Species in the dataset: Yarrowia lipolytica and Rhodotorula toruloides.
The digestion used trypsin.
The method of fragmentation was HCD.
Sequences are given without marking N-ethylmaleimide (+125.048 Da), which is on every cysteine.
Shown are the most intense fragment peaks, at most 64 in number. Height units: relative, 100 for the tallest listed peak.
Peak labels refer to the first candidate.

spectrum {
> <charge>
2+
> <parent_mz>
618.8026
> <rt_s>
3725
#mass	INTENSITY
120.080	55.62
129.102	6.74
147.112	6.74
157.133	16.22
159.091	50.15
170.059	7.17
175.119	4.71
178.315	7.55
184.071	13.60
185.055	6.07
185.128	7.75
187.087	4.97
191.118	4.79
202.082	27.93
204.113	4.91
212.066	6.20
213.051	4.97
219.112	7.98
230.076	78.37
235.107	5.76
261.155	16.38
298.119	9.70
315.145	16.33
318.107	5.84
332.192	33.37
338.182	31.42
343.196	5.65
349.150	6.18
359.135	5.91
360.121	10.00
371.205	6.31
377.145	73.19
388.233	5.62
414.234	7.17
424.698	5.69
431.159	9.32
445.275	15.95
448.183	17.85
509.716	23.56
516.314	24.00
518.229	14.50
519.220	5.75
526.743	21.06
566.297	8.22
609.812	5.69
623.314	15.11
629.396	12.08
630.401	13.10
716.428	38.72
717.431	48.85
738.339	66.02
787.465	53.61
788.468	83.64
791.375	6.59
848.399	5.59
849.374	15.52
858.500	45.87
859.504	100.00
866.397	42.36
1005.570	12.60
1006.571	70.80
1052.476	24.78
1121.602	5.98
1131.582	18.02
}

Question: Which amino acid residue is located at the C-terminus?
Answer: Residue: arginine (R).

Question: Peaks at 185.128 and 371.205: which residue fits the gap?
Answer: With a residue mass of 186.079, tryptophan (W) matches the gap of 186.077.

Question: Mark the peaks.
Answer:
175.119 → y1 +R
338.182 → y2 +Y
566.297 → y4 +LD
623.314 → y5 +G
738.339 → y6 +D
866.397 → y7 +Q
1052.476 → y8 +W
526.743 → y8^2
185.128 → b2 +AL
371.205 → b3 +W
849.374 → y7-17
424.698 → y7-18^2
518.229 → y8-17^2
157.133 → a2
159.091 → immonium W

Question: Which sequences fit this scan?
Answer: ALWQDGLDYR (prob. 0.99)
Likely interfering peptide: NDFAASLAIANK, 2+, precursor 617.82. Ions: y1 147.112, b2 230.076, y2 261.155, y3 332.192, b3 377.145, y4 445.275, b4 448.183, y5 516.314, b5 519.220, y6 629.396, y7 716.428, y8 787.465, y9 858.500, y10 1005.570